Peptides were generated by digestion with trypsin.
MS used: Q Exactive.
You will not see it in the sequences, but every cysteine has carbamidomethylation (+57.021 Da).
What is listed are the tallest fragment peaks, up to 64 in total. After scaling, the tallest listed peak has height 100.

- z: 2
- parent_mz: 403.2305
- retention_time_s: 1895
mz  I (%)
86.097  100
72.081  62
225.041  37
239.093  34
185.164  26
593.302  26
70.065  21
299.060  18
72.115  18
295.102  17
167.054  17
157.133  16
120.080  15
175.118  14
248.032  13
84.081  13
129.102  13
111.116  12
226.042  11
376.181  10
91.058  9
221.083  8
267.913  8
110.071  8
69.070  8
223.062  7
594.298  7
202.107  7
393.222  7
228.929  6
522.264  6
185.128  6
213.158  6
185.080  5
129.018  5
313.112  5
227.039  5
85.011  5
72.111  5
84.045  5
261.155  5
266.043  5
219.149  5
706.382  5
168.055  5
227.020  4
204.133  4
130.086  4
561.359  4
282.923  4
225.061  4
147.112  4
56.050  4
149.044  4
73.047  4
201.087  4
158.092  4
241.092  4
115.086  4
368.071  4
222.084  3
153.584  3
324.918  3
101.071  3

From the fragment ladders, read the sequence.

The precursor at m/z 403.2305 with charge 2+ has a neutral mass of 804.446 Da.

y series, reading in from the C-terminus, initial value water plus a proton (19.018):
y1 175.118: +156.100 = R
y3 393.222: +218.104 = possibly A + F (order not shown)
y4 522.264: +129.042 = E
y5 593.302: +71.038 = A
y6 706.382: +113.080 = L/I
Last y -> MH+ (whole peptide): 99.07 = V

Sequence with mass gaps: VLAE{218.104}R. Leu and Ile weigh the same, so both are written L.

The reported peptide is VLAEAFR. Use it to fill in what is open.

The gap of 218.104 is AF, calculated 218.106.
Whole peptide: calculated 804.449 Da, measured 804.446.

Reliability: 99%
Fragment matches:
y1	175.118
y3	393.222
y4	522.264
y5	593.302
y6	706.382
b2	213.158
y1-NH3	158.092
a2	185.164
immonium V	72.081
immonium E-H2O	84.045
immonium L/I	86.097
immonium F	120.080